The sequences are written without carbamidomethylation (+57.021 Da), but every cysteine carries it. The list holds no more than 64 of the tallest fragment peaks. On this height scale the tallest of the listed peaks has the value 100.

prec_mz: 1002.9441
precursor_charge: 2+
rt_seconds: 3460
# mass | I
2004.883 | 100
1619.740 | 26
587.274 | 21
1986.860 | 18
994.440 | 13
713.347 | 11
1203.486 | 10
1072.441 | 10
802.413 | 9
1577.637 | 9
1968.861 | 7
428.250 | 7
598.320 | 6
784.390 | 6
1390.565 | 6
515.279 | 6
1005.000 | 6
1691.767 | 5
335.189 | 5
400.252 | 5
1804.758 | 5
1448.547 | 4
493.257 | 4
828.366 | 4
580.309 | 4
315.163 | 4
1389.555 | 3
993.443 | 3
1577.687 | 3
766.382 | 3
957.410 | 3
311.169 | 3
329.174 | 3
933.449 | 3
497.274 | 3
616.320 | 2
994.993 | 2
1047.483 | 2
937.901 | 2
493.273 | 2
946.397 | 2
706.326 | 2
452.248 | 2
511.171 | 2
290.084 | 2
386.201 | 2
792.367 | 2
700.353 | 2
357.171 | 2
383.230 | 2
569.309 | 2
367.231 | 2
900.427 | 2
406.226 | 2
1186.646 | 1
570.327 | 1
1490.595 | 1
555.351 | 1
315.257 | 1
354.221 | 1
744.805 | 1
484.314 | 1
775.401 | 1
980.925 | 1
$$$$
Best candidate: LSQVSTWMDEDGYSASTK, 99%
Modifications: none; Elemental formula: C85H129N21O33S; Theoretical neutral mass: 2003.8782 Da; Error: -2.3 ppm; Share of listed intensity explained: 64%; Bond coverage: 14 of 17; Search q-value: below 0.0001; Stretches of unproven order: G12-Y13, S16-K18
Assignments: b3-H2O = 311.169, internal-SQV = 315.163, b3 = 329.174, y3 = 335.189, a4 = 400.252, y4 = 406.226, b4 = 428.250, y5 = 493.257, b5-H2O = 497.274, b5 = 515.279, b6-H2O = 598.320, b6 = 616.320, y7 = 713.347, b7-H2O = 784.390, b7 = 802.413, y8 = 828.366, b8 = 933.449, y17-NH3^2+ = 937.901, y17^2+ = 946.397, y9 = 957.410, p-NH3^2+ = 994.440, y10 = 1072.441, y11 = 1203.486, y12 = 1389.555, y12 isotope = 1390.565, y13 = 1490.595, y14 = 1577.637, y16 = 1804.758, p = 2004.883

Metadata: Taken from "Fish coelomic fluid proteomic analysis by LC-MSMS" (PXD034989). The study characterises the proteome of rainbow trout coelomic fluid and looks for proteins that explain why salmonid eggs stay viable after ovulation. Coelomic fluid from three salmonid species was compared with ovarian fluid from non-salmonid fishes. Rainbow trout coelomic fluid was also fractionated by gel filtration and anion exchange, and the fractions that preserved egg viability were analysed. Enzymatic digestion was performed using trypsin. Instrument used: timsTOF Pro.